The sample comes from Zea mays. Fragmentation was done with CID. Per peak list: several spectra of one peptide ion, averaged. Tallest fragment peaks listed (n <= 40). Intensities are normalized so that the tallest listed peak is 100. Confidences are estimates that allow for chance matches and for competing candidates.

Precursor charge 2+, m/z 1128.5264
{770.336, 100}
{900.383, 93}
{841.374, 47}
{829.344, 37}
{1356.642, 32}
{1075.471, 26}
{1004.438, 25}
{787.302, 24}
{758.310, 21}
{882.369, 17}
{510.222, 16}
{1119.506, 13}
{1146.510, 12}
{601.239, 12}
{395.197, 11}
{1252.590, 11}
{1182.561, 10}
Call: IADLDDDAAPLAAYAPYN(deam)GYR
Confidence in the match: 0.99
Calculated monoisotopic mass: 2255.0382 Da
Bond coverage: 10 of 20
Residues the ladder does not order: I1-D7, P10-L11, P16-Y17, G19-R21
What each peak is: 395.197: y3; 510.222: y4; 758.310: b7; 770.336: y6; 829.344: b8; 841.374: y7; 882.369: b9-H2O; 900.383: b9; 1004.438: y8; 1075.471: y9; 1119.506: precursor-H2O++; 1146.510: y10; 1252.590: b13; 1356.642: y12